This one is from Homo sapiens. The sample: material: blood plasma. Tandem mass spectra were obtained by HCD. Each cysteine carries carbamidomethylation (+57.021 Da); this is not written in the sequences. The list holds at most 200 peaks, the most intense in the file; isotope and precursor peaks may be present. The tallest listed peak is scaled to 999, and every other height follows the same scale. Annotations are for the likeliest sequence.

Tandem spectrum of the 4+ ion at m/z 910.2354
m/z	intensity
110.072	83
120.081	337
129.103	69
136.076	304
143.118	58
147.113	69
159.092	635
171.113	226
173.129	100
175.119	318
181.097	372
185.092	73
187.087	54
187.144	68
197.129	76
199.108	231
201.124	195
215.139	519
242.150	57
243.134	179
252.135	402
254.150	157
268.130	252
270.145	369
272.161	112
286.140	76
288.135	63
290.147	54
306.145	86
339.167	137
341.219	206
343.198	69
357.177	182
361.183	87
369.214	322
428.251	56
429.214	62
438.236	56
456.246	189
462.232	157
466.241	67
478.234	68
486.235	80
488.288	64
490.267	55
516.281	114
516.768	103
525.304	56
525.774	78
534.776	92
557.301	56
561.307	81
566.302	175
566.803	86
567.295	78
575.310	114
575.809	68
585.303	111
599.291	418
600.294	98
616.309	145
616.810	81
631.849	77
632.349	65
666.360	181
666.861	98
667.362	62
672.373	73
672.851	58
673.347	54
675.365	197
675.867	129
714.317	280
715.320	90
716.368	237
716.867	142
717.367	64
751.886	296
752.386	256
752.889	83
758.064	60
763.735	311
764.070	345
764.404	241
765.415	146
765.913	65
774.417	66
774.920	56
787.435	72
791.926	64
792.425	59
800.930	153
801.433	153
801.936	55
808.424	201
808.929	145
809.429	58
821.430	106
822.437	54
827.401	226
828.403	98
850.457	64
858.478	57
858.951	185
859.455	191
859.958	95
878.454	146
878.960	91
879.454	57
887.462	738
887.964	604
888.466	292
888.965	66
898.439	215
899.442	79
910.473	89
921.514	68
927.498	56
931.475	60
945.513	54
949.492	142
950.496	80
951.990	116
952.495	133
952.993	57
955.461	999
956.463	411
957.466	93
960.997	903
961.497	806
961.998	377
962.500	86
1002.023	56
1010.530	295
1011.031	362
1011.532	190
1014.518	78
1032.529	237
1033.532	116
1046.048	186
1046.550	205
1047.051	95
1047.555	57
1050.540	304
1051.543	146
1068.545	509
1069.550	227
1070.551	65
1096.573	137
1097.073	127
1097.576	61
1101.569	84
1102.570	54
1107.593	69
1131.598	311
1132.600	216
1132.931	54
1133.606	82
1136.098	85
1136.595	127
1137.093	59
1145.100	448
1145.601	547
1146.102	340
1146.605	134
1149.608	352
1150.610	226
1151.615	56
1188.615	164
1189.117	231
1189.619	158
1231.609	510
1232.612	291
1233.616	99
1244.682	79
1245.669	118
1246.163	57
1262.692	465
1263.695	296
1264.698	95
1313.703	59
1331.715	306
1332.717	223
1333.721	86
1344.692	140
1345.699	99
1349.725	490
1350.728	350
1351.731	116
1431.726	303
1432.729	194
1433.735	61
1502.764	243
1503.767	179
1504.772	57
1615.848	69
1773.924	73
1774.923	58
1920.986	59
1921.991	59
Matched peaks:
- H immonium, 110.072
- F immonium, 120.081
- Y immonium, 136.076
- internal AV-CO, 143.118
- W immonium, 159.092
- internal AV, 171.113
- internal TV-CO, 173.129
- y1, 175.119
- y3(2+), 181.097
- internal SP, 185.092
- internal PT, 199.108
- internal TV, 201.124
- a2, 215.139
- internal LGA, 242.150
- b2, 243.134
- internal PTA-H2O, 252.135
- internal ATV-H2O, 254.150
- internal SPT-H2O, 268.130
- internal PTA, 270.145
- internal ATV, 272.161
- internal SPT, 286.140
- internal FGT-H2O, 288.135
- y2, 290.147
- internal FGT, 306.145
- internal GTLA, 343.198
- internal SPTA, 357.177
- y3, 361.183
- internal PTAV, 369.214
- b3, 429.214
- y4, 462.232
- b9-H2O(2+), 466.241
- y9(2+), 478.234
- b4, 486.235
- internal PTAVF, 516.281
- b10-H2O(2+), 516.768
- b10(2+), 525.774
- y10(2+), 534.776
- b11-H2O(2+), 566.302
- b11-H2O(2+)+i, 566.803
- b5-H2O, 567.295
- b11(2+), 575.310
- b11(2+)+i, 575.809
- b5, 585.303
- y5, 599.291
- y5+i, 600.294
- y11(2+), 616.309
- y11(2+)+i, 616.810
- b12(2+), 631.849
- b12(2+)+i, 632.349
- b6-H2O, 666.360
- b6-H2O+i, 667.362
- y12(2+), 672.851
- y12(2+)+i, 673.347
- b13(2+), 675.365
- b13(2+)+i, 675.867
- y6, 714.317
- y6+i, 715.320
- y13(2+), 716.368
- y13(2+)+i, 716.867
- y13(2+)+2i, 717.367
- y14(2+), 751.886
- y14(2+)+i, 752.386
- y14(2+)+2i, 752.889
- y22(3+), 763.735
- y22(3+)+i, 764.070
- y22(3+)+2i, 764.404
- b15(2+), 774.417
- b15(2+)+i, 774.920
- b16-H2O(2+), 800.930
- b16-H2O(2+)+i, 801.433
- b16-H2O(2+)+2i, 801.936
- y15(2+), 808.424
- y15(2+)+i, 808.929
- y15(2+)+2i, 809.429
- b7, 821.430
- b7+i, 822.437
- y7, 827.401
- y7+i, 828.403
- b17-H2O(2+), 850.457
- y16(2+), 858.951
- y16(2+)+i, 859.455
- y16(2+)+2i, 859.958
- b8, 878.454
- b8+i, 879.454
- y17(2+), 887.462
- y17(2+)+i, 887.964
- y17(2+)+2i, 888.466
- y17(2+)+3i, 888.965
- y8, 898.439
- y8+i, 899.442
- b9-H2O, 931.475
- b9, 949.492
- b9+i, 950.496
- y18-H2O(2+), 951.990
- y18-H2O(2+)+i, 952.495
- y18-H2O(2+)+2i, 952.993
- y9, 955.461
- y9+i, 956.463
- y9+2i, 957.466
- y18(2+), 960.997
- y18(2+)+i, 961.497
- y18(2+)+2i, 961.998
- y18(2+)+3i, 962.500
- y19-NH3(2+), 1002.023
- y19(2+), 1010.530
- y19(2+)+i, 1011.031
- y19(2+)+2i, 1011.532
- b10-H2O, 1032.529
- b10-H2O+i, 1033.532
- y20(2+), 1046.048
- y20(2+)+i, 1046.550
- y20(2+)+2i, 1047.051
- y20(2+)+3i, 1047.555
- b10, 1050.540
- b10+i, 1051.543
- y10, 1068.545
- y10+i, 1069.550
- y10+2i, 1070.551
- y21(2+), 1096.573
- y21(2+)+i, 1097.073
- y21(2+)+2i, 1097.576
- b11-H2O, 1131.598
- b11-H2O+i, 1132.600
- b11-H2O+2i, 1133.606
- y22-H2O(2+), 1136.098
- y22-H2O(2+)+i, 1136.595
- y22-H2O(2+)+2i, 1137.093
- y22(2+), 1145.100
- y22(2+)+i, 1145.601
- y22(2+)+2i, 1146.102
- y22(2+)+3i, 1146.605
- b11, 1149.608
- b11+i, 1150.610
- b11+2i, 1151.615
- y23(2+), 1188.615
- y23(2+)+i, 1189.117
- y23(2+)+2i, 1189.619
- y11, 1231.609
- y11+i, 1232.612
- y11+2i, 1233.616
- b12-H2O, 1244.682
- b12, 1262.692
- b12+i, 1263.695
- b12+2i, 1264.698
- b13-H2O, 1331.715
- b13-H2O+i, 1332.717
- b13-H2O+2i, 1333.721
- y12, 1344.692
- y12+i, 1345.699
- b13, 1349.725
- b13+i, 1350.728
- b13+2i, 1351.731
- y13, 1431.726
- y13+i, 1432.729
- y13+2i, 1433.735
- y14, 1502.764
- y14+i, 1503.767
- y14+2i, 1504.772
- y15, 1615.848
- y17, 1773.924
- y17+i, 1774.923
- y18, 1920.986
- y18+i, 1921.991
Best match: ELWGVVHGATVLSPTAVFGTLASLYLGALDHTADR
How sure: 99%
PTMs: none
Elemental formula: C166H257N43O49
Monoisotopic mass: 3636.8940 Da
Share of listed intensity explained: 92%
Bonds covered: 32 of 34
Species: Homo sapiens
Neutral mass: 3636.912 Da